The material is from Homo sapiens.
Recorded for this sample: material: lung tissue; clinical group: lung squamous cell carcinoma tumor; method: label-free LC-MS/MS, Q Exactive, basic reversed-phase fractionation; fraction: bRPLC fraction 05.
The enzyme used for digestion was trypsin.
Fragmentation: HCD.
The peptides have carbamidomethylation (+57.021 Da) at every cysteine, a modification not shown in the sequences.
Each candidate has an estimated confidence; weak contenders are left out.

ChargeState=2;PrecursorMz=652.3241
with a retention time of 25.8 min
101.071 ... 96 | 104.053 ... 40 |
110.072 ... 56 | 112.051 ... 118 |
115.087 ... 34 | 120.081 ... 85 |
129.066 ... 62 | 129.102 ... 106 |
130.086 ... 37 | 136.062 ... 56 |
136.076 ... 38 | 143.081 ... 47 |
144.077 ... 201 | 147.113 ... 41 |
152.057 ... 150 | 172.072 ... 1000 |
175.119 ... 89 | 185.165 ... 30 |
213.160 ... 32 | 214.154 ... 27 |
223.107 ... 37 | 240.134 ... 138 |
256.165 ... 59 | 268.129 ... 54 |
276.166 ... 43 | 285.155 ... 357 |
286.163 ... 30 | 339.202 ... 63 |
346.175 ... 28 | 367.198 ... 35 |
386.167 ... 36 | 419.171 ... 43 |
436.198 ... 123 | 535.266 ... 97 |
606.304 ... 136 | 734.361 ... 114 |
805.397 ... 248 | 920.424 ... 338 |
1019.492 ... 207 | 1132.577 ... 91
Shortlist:
  [+43.0058]-QIVDAQAVCTR | 99%
Molecular formula: C52H90N18O19S; Precursor mass error: -1.1 ppm; Bonds covered: 10 of 10; From protein: Protein PML (PML, P29590); Organism: Homo sapiens; Neutral mass: 1302.634 Da; Order taken from the database: none
Peak labels:
172.07	b1
285.16	b2
920.42	y8
805.40	y7
1019.49	y9
144.08	a1
606.30	y5
436.20	y3
734.36	y6
535.27	y4
101.07	immonium Q
1132.58	y10
175.12	y1
268.13	b2-NH3
276.17	y2
419.17	y3-NH3
386.17	int. DAQA
367.20	b3-NH3
213.16	int. IV
185.17	int. IV-CO